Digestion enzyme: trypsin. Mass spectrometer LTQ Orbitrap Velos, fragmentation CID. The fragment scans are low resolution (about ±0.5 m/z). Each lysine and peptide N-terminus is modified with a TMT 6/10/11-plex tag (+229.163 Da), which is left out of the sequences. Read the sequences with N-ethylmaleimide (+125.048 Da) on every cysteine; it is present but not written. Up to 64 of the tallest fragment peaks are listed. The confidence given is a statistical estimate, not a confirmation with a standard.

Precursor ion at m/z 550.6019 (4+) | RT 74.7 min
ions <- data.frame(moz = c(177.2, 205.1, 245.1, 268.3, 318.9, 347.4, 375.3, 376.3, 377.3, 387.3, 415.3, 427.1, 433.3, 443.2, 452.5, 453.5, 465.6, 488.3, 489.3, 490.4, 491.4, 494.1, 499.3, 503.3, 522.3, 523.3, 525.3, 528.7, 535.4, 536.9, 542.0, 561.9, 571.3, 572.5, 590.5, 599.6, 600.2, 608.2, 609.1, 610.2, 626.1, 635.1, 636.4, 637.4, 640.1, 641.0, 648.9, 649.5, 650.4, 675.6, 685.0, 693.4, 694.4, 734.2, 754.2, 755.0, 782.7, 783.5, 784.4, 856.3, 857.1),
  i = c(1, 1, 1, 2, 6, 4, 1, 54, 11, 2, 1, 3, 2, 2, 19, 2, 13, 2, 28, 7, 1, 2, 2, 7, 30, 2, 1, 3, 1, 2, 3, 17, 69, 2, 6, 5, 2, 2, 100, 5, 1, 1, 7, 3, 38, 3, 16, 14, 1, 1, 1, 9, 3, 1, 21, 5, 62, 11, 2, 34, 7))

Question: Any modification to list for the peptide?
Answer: None to report.

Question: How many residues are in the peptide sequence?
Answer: Peptide length = 16 residues.

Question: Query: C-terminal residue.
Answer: K = lysine.

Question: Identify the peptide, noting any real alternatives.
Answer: LPAHHVIVTVPLGFLK
Estimated confidence: very high, 99%
Competing matches: none

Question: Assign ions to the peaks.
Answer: 318.9 (y3^2) | 347.4 (y4^2) | 376.3 (y1) | 377.3 (y1+i) | 452.5 (y6^2) | 465.6 (b11^3) | 489.3 (y2) | 490.4 (y2+i) | 522.3 (b13^3) | 571.3 (b14^3) | 590.5 (b9-H2O^2) | 599.6 (b9^2) | 609.1 (b15^3) | 636.4 (y3) | 637.4 (y3+i) | 640.1 (b10-H2O^2) | 648.9 (b10^2) | 693.4 (y4) | 694.4 (y4+i) | 754.2 (b12^2) | 782.7 (b13^2) | 856.3 (b14^2)

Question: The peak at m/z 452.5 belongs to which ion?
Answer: The signal at m/z 452.5 is annotated y6^2: the last 6 residues (PLGFLK), charge 2+.

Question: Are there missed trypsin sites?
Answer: Zero.

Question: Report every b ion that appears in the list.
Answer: b9, b10, b11, b12, b13, b14 and b15.

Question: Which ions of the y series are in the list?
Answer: y1, y2, y3, y4 and y6.